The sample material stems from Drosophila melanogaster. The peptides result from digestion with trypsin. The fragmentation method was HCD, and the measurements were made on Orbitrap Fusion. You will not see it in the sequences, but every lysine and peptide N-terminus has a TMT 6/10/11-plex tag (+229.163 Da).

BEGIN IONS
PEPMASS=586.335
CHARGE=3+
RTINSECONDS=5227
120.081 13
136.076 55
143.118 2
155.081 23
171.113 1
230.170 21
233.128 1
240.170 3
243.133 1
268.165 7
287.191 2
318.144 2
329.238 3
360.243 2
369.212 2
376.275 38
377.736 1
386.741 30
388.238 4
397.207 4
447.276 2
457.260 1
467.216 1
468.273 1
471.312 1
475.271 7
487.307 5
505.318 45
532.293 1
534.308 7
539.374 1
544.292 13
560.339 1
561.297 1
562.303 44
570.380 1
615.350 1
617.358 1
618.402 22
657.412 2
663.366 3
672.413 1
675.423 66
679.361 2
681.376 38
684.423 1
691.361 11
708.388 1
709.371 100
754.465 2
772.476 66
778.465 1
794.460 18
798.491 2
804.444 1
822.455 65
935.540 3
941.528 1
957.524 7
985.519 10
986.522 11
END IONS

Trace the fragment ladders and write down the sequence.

The precursor appears at m/z 586.335 with charge 3+; its neutral mass is 1755.983 Da.

y ladder, read from the C-terminal end, beginning with water plus a proton (19.018):
y1 376.275: +357.257 = K(+229.16)
y2 505.318: +129.043 = E
y3 618.402: +113.084 = L/I
y4 675.423: +57.021 = G
y5 772.476: +97.053 = P
y6 935.540: +163.064 = Y
Subtract the last y ion from the whole peptide (MH+): 821.45 = an open gap

We read the b series from the N-terminus, starting from a proton (1.007):
b1 287.191: +286.184 = G with the terminal +229.16
b2 388.238: +101.047 = T
b3 475.271: +87.033 = S
b4 562.303: +87.032 = S
b5 709.371: +147.068 = F
b6 822.455: +113.084 = L/I
b7 985.519: +163.064 = Y

GTSSFLYPGLEK is the matched peptide, and its calculated mass is 1755.981 Da. Telling L from I takes more than these masses.

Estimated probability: 0.99
What each peak is: y_1 at 376.275; y_2 at 505.318; y_3 at 618.402; y_4 at 675.423; y_5 at 772.476; y_5++ at 386.741; y_6 at 935.540; y_6++ at 468.273; b_1 at 287.191; b_2 at 388.238; b_3 at 475.271; b_4 at 562.303; b_5 at 709.371; b_6 at 822.455; b_7 at 985.519; y_2-H2O at 487.307; y_4-H2O at 657.412; y_5-H2O at 754.465; y_5-H2O++ at 377.736; b_3-H2O at 457.260; b_4-H2O at 544.292; b_5-H2O at 691.361; b_6-H2O at 804.444; a_2 at 360.243; a_3 at 447.276; a_4 at 534.308; a_5 at 681.376; a_6 at 794.460; a_7 at 957.524; int GL-CO at 143.118; int PG at 155.081; int GL at 171.113; int LE at 243.133; int PGL at 268.165; int YPG at 318.144; int PGLE at 397.207; Imm-F at 120.081; Imm-Y at 136.076; intact tag at 230.170; b_7 iso1 at 986.522